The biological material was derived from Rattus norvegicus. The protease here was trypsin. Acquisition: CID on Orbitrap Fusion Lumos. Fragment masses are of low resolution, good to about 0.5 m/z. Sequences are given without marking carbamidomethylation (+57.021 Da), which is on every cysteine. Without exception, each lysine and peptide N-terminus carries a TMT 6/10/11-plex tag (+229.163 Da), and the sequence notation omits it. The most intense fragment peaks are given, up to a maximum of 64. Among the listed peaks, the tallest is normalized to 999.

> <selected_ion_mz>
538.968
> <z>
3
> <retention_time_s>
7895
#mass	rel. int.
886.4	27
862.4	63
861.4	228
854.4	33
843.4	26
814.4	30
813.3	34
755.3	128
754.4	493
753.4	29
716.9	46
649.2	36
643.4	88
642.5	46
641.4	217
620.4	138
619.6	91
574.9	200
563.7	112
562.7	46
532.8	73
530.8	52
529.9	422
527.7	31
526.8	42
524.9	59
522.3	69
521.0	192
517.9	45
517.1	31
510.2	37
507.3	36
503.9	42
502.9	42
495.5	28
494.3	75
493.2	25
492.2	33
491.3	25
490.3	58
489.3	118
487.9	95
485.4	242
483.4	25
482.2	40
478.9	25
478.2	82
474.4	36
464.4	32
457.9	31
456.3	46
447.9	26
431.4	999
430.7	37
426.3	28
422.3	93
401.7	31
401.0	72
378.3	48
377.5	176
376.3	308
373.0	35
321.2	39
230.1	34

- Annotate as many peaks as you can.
  376.3,y1 +K
489.3,y2 +L
861.4,y5 +PDC
431.4,y5^2
487.9,y6^2 +L
641.4,b4
754.4,b5 +L
377.5,b5^2
563.7,b8^2 +PDC
620.4,b9^2 +L
422.3,y5-H2O^2
485.4,a3
642.5,b4 M+1
755.3,b5 M+1
862.4,y5 M+1

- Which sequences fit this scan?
  GPEQLPDCLK - 99%

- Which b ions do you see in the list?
  b4, b5, b8 and b9.

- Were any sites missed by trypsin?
  No missed sites.